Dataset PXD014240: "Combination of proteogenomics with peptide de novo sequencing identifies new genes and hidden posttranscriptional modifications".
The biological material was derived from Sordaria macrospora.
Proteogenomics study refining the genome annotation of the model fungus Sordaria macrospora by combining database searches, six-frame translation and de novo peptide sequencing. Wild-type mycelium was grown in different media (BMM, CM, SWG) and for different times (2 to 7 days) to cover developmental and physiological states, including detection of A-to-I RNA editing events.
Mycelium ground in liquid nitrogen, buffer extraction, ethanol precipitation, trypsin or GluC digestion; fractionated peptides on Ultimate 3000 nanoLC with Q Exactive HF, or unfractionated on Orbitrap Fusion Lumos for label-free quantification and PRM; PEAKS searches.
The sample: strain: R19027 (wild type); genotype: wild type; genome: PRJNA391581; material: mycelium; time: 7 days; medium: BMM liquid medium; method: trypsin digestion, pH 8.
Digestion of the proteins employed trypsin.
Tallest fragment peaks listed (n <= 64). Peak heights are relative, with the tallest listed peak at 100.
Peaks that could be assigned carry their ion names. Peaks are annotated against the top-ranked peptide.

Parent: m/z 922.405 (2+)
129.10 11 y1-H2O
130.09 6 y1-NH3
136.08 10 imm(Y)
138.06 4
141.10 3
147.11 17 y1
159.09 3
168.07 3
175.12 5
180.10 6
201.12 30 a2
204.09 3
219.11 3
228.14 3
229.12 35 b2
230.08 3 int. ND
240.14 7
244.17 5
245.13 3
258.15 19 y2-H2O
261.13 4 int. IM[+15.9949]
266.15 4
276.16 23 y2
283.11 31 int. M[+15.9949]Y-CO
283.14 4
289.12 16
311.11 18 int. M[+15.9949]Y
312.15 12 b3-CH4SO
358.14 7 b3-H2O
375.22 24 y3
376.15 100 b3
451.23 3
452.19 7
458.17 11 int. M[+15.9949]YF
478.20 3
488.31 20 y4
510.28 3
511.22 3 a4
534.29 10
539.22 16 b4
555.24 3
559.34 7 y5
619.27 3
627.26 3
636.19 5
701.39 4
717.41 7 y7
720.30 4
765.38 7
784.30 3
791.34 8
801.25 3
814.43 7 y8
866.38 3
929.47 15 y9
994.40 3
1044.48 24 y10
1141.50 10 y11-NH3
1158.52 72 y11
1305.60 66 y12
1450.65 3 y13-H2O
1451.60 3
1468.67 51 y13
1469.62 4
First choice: DIM[+15.9949]YFNDDD[-18.0106]GTALVEK (moderate) or DIM[+15.9949]YFNDD[-18.0106]DGTALVEK (very low)
Organism: Sordaria macrospora; Observed mass: 1842.795 Da